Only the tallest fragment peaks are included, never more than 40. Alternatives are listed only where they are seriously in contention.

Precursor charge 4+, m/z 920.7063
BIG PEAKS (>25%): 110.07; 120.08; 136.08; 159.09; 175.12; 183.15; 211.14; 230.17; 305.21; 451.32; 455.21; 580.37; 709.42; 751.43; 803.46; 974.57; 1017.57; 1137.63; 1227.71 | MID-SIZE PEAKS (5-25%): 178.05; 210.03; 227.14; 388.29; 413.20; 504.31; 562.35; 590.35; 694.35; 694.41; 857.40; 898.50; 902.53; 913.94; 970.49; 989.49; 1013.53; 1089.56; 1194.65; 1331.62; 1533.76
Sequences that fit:
* FK[TMTpro]EPPAYGPM[Oxidation]C[Carbamidomethyl]DILWSDPLEDFGNEK[TMTpro] (prob. 90%)
* FK[TMTpro]EPPAYGP[Oxidation]MC[Carbamidomethyl]DILWSDPLEDFGNEK[TMTpro] (prob. 5%)
Mods: a TMTpro tag on K2, oxidation on M10, carbamidomethylation on C11 and a TMTpro tag on K26; Molecular formula: C155[13C]14H249N33[15N]4O50S2; Calculated monoisotopic mass: 3678.7872 Da; Mass error: +2.4 ppm; Bonds covered: 12 of 25; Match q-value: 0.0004; Protein: Protein phosphatase 3 catalytic subunit alpha (Ppp3ca, P63328); Position in protein: 218-243; Precursor neutral mass: 3678.796 Da; Order not shown by the fragments: F1-E3, P4-A6, P9-D12, W15-E20, N24-E25
Annotation, assuming the first:
- 120.08: imm(F)
- 136.08: imm(Y)
- 159.09: imm(W)
- 183.15: int PL-28
- 211.14: int PL
- 305.21: whole tag
- 413.20: int SDPL
- 451.32: y1
- 455.21: int DPLE
- 562.35: y2-18
- 694.41: y3
- 709.42: b3
- 751.43: y4
- 857.40: b12^2
- 898.50: y5
- 913.94: b13^2
- 970.49: b14^2
- 974.57: b6
- 1013.53: y6
- 1137.63: b7
- 1194.65: b8

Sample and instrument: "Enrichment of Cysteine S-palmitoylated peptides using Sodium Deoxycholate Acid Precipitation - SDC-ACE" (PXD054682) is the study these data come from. The study covers Acyrthosiphon pisum and Mus musculus. Sample details: material: tissue membrane protein fraction (pooled TMT mix of six tissues); tmt channels: kidney, heart, brain, liver, brown adipose tissue, white adipose tissue (2 replicates each), tissue mixture; extract: SDC-ACE enriched de-palmitoylated peptides; method: TMTpro labelling, high pH RP fractionation, Orbitrap Exploris 480, HCD; fraction: high pH fraction 05. Digestion: trypsin. Fragmentation | HCD.